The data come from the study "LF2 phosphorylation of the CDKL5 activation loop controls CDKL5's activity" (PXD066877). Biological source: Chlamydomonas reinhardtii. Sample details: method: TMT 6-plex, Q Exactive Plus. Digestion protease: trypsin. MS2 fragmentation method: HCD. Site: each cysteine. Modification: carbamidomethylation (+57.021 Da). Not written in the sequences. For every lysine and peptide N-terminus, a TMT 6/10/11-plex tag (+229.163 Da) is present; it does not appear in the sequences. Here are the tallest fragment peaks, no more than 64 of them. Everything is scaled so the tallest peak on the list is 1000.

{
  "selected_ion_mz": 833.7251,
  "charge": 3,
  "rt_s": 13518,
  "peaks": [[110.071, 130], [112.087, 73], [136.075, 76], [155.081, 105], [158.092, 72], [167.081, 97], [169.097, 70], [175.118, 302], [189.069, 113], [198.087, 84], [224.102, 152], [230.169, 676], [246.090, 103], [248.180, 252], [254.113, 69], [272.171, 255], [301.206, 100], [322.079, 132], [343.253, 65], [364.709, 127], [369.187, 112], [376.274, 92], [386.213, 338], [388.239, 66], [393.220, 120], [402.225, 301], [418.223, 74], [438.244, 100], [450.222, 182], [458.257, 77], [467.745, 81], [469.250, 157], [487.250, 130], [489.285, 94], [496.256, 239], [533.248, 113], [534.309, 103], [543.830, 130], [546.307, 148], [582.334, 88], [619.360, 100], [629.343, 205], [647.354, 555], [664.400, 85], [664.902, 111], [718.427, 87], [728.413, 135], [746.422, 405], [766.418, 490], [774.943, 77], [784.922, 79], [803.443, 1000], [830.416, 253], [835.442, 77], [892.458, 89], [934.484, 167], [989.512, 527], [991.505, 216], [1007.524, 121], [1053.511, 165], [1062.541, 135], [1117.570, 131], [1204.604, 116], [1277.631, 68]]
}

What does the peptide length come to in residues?
24 residues long.

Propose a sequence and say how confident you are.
{"ASTGTVGMGAASGAPGS(ph)PSLM(ox)PNR": 0.98}

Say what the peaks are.
- imm. R-NH3, 112.087
- int. PG, 155.081
- y1-NH3+, 158.092
- int. AP, 169.097
- y1+, 175.118
- int. GM, 189.069
- cleaved tag, 230.169
- int. GMG, 246.090
- b1+, 301.206
- int. PGS(ph), 322.079
- y3-NH3+, 369.187
- y3+, 386.213
- b2+, 388.239
- y8-H3PO4++, 450.222
- y4-CH4SO+, 469.250
- b3+, 489.285
- y4+, 533.248
- b4+, 546.307
- y5-CH4SO+, 582.334
- a5+, 619.360
- b5-H2O+, 629.343
- b5+, 647.354
- a6+, 718.427
- b6-H2O+, 728.413
- b6+, 746.422
- y7-CH4SO+, 766.418
- b7+, 803.443
- y7+, 830.416
- b8+, 934.484
- b9+, 991.505
- y10-H3PO4+, 1053.511
- b10+, 1062.541
- b13+, 1277.631

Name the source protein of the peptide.
Fibrocystin-L (CHLRE_07g340450v5, A0A2K3DKH4), residues 4810 to 4833.

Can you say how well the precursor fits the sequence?
+1.5 ppm, based on a calculated m/z of 833.7239.